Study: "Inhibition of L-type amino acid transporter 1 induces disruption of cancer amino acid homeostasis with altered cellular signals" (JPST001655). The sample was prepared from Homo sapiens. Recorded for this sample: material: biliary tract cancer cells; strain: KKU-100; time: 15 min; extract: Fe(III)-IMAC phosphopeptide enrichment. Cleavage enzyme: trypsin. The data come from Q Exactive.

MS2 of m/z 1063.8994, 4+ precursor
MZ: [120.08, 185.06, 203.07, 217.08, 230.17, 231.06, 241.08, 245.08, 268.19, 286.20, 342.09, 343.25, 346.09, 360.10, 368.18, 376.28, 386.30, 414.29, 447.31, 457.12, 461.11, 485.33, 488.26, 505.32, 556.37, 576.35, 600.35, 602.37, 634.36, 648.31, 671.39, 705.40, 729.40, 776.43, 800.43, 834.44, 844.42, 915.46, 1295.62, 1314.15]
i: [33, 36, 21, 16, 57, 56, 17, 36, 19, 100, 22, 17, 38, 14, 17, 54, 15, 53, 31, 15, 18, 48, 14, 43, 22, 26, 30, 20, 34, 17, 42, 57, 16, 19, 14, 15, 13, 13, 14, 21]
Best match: (tmt)-LAADEDDDDDDEEDDDEDDDDDDFDDEEAEEK(tmt)A (prob. 90%)
Mods: a TMT 6/10/11-plex tag on the N-terminus and a TMT 6/10/11-plex tag on K32
Mass error: +2.5 ppm
Share of listed intensity explained: 44%
Cleavages seen: 10 of 32
From protein: Nucleophosmin (NPM1, P06748)
Location: 158-190
Organism: Homo sapiens
Order not shown by the fragments: D7-E28, K32-A33
Assignments: 120.08 is imm(F); 230.17 is whole tag; 342.09 is internal DED-H2O; 343.25 is b(1); 346.09 is internal DDD; 360.10 is internal DED; 386.30 is a(2); 414.29 is b(2); 447.31 is y(2); 461.11 is internal DDDD; 485.33 is b(3); 576.35 is y(3); 600.35 is b(4); 705.40 is y(4); 729.40 is b(5); 776.43 is y(5); 844.42 is b(6)